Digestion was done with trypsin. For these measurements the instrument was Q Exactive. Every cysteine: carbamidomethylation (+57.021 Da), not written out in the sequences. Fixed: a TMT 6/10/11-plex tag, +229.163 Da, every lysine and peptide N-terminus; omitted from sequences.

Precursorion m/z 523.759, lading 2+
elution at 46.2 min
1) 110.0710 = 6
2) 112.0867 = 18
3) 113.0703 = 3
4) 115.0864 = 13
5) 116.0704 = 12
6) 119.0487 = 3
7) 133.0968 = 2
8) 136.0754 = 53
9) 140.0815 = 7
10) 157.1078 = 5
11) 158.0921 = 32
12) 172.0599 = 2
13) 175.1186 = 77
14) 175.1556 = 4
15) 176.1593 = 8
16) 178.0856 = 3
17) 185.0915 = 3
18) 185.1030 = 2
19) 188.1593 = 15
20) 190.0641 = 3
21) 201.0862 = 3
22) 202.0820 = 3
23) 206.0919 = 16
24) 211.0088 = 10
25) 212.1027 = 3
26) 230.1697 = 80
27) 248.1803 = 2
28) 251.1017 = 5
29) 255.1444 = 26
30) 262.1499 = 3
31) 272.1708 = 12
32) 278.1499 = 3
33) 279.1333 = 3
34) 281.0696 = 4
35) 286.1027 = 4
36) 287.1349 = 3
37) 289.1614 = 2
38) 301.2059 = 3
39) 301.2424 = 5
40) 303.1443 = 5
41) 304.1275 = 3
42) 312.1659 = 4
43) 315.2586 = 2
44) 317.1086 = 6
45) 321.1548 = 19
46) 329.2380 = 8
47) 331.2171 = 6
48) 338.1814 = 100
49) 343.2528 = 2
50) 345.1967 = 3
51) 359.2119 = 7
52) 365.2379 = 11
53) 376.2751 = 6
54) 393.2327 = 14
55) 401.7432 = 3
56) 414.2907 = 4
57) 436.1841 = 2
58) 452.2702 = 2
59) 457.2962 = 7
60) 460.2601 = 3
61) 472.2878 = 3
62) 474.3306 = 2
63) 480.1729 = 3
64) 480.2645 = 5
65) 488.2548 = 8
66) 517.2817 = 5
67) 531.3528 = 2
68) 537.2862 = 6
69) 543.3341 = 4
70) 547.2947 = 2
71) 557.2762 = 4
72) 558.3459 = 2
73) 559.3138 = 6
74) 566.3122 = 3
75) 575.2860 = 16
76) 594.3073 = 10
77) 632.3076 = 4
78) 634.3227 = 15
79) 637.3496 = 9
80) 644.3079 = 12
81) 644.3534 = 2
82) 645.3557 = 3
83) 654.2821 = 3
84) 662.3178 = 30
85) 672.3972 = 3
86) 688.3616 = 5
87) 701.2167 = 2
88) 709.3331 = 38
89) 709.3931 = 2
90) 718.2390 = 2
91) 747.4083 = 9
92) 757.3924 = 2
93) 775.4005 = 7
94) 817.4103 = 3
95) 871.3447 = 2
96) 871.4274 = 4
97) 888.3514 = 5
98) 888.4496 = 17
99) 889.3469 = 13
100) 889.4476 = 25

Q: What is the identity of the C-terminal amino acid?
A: R = arginine.

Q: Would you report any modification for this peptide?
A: Yes, as follows: deamidation on N5.

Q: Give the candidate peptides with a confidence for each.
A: YSGGN[Deamidated]YR
Assignment confidence: 99%

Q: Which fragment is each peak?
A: [(338.18, "y2"), (230.17, "tag ion"), (175.12, "y1"), (136.08, "Y immonium"), (709.33, "b5"), (158.09, "y1-NH3"), (321.15, "y2-NH3"), (112.09, "R-NH3 immonium"), (393.23, "b1"), (365.24, "a1"), (594.31, "b4"), (317.11, "int SGGN[Deamidated]"), (537.29, "b3"), (480.26, "b2"), (157.11, "y1-H2O"), (566.31, "a4"), (202.08, "int SGG"), (654.28, "y6"), (452.27, "a2"), (436.18, "y3-NH3")]

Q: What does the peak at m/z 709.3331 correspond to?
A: For m/z 709.3331, the assignment is b5: the first 5 residues (YSGGN), charge 1+.

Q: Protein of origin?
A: RNA-binding protein 3 (RBM3, P98179), residues 146 to 152.